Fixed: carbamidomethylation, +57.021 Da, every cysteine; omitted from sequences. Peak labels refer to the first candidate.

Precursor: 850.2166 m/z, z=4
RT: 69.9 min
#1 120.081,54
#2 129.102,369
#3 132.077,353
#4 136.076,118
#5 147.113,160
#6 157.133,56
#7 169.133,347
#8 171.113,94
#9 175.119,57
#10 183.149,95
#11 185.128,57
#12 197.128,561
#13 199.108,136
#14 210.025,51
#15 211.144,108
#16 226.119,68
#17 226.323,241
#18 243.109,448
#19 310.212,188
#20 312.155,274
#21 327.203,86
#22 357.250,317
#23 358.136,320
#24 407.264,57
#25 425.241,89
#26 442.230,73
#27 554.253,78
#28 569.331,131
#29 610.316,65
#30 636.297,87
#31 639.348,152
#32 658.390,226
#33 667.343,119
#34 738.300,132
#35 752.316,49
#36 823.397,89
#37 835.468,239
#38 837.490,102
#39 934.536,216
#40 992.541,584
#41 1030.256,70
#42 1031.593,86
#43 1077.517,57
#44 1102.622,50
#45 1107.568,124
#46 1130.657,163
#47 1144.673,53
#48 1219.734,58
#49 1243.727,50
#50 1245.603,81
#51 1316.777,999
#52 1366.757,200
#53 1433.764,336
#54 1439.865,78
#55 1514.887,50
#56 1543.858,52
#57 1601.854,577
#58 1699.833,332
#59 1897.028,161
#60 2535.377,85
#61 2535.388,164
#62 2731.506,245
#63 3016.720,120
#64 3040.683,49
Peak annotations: 147.11 = y1 +K | 357.25 = y3 +PL | 569.33 = y5 +PD | 992.54 = y10 | 1107.57 = y11 +D | 1433.76 = y14 +PTK | 1601.85 = y16 +PA | 1897.03 = y19 +PVV | 2535.38 = y25 | 2731.51 = y27 +PV | 3040.68 = y30 +PVI | 243.11 = b2 +NQ | 358.14 = b3 +D | 554.25 = b5 +PV | 667.34 = b6 +I | 129.10 = y1-H2O | 639.35 = a6 | 310.21 = internal PVI | 312.16 = internal DPV | 327.20 = internal PTK | 407.26 = internal PVIP | 425.24 = internal DPVI | 442.23 = internal PTKD | 610.32 = internal PAPTKD
Interpretation: NQDPVIPVPLKGQDPVVPAPTKDPGPTAPDPLK 90%
Modified residues: none
Calculated mass: 3396.8293 Da
Precursor mass error: +2.3 ppm
Protein: Microtubule-associated protein 6 (Map6, Q63560)
Observed mass: 3396.837 Da
Order taken from the database: N1-Q2, P4-V5, P7-V8, P9-D14, P15-V17, P18-A19, P20-K22, P24-A28, P29-D30, P31-L32

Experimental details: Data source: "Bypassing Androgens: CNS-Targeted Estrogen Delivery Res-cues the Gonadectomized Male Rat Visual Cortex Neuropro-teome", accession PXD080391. This sample is of Rattus norvegicus origin. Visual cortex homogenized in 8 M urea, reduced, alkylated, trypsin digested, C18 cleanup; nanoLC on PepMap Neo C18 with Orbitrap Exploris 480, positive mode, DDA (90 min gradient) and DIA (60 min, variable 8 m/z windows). Experimental condition: strain: Brown Norway; material: visual cortex. Digest: trypsin. Acquisition instrument: Orbitrap Exploris 480.